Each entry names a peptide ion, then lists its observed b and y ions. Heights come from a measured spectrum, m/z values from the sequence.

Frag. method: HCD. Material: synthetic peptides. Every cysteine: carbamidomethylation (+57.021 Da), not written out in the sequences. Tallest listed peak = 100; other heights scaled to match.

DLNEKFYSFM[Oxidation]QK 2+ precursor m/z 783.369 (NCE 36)
147.1128	33	y1
229.1183	100	b2
275.1714	42	y2
343.1612	68	b3
422.2068	54	y3
472.2038	40	b4
499.2349	7	b8 2+
547.7706	11	y8 2+
569.2752	27	y4
600.2988	10	b5
612.2919	1	y9 2+
656.3073	57	y5
669.3134	7	y10 2+
725.8554	1	y11 2+
747.3672	41	b6
819.3705	52	y6
910.4305	11	b7
966.4390	58	y7
997.4625	12	b8
1094.5339	16	y8
1144.5310	5	b9
1223.5765	5	y9
1337.6195	2	y10

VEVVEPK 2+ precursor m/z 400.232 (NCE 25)
147.1128	1	y1
229.1183	55	b2
236.6419	20	y4 2+
244.1656	49	y2
286.1761	17	y5 2+
328.1867	10	b3
373.2082	9	y3
472.2766	77	y4
571.3450	100	y5
700.3876	50	y6

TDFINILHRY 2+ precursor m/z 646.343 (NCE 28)
182.0812	1	y1
217.0819	28	b2
338.1823	24	y2
364.1503	68	b3
408.2298	7	y6 2+
464.7718	14	y7 2+
475.2412	41	y3
477.2344	12	b4
538.3060	64	y8 2+
555.8063	19	b9 2+
588.3253	67	y4
591.2773	15	b5
595.8195	13	y9 2+
701.4093	28	y5
704.3614	15	b6
815.4523	100	y6
817.4454	4	b7
928.5363	29	y7
954.5043	5	b8
1075.6047	12	y8
1190.6317	2	y9

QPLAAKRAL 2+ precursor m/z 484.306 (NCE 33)
132.1019	11	y1
203.1390	7	y2
226.1186	5	b2
244.1712	1	y4 2+
279.6897	7	y5 2+
315.2083	32	y6 2+
339.2027	4	b3
359.2401	16	y3
371.7503	18	y7 2+
418.7587	42	b8 2+
420.2767	19	y8 2+
487.3351	48	y4
558.3722	79	y5
629.4093	80	y6
742.4934	100	y7
839.5461	5	y8

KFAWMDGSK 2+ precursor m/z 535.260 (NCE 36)
147.1128	50	y1
234.1448	14	y2
276.1707	10	b2
291.1663	93	y3
347.2078	5	b3
406.1932	67	y4
537.2337	67	y5
723.3130	55	y6
779.3545	5	b6
794.3502	100	y7
923.4080	10	b8
941.4186	69	y8

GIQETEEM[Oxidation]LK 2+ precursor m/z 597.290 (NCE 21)
147.1128	7	y1
171.1128	20	b2
260.1969	3	y2
299.1714	26	b3
383.6862	4	y6 2+
407.2323	5	y3
428.2140	12	b4
512.2368	100	y8 2+
529.2617	8	b5
536.2748	11	y4
568.7788	3	y9 2+
658.3043	2	b6
665.3174	14	y5
766.3651	31	y6
895.4077	48	y7
1023.4663	20	y8
1047.4663	3	b9

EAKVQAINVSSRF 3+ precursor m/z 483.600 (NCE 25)
166.0863	3	y1
248.6293	1	y4 2+
298.1635	5	y5 2+
314.1767	6	b6 2+
322.1874	1	y2
355.1850	4	y6 2+
370.7187	3	b7 2+
409.2194	22	y3
411.7271	2	y7 2+
427.7402	5	b8 2+
428.2504	3	b4
477.2744	3	b9 2+
496.2514	100	y4
556.3090	3	b5
564.3064	1	b11 2+
595.3198	37	y5
624.8566	4	y11 2+
627.3461	37	b6
660.3751	1	y12 2+
709.3628	80	y6
740.4301	6	b7
822.4468	2	y7
854.4730	7	b8

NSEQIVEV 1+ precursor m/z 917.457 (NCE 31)
202.0822	48	b2
247.1288	3	y2
331.1248	41	b3
346.1973	3	y3
459.1834	100	b4
572.2675	43	b5
671.3359	8	b6

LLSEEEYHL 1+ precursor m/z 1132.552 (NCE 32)
227.1754	8	b2
269.1608	100	y2
314.2074	4	b3
432.2242	38	y3
443.2500	5	b4
561.2667	17	y4
572.2926	9	b5
690.3093	13	y5
701.3352	19	b6
819.3519	9	y6
864.3986	14	b7
906.3840	17	y7
1001.4575	32	b8
1019.4680	14	y8

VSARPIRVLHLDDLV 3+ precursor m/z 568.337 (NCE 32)
118.0863	9	y1
231.1703	3	y2
496.8218	2	b9 2+
565.3513	16	b10 2+
621.8933	3	b11 2+
679.4068	9	b12 2+
736.9202	100	b13 2+
793.4623	16	b14 2+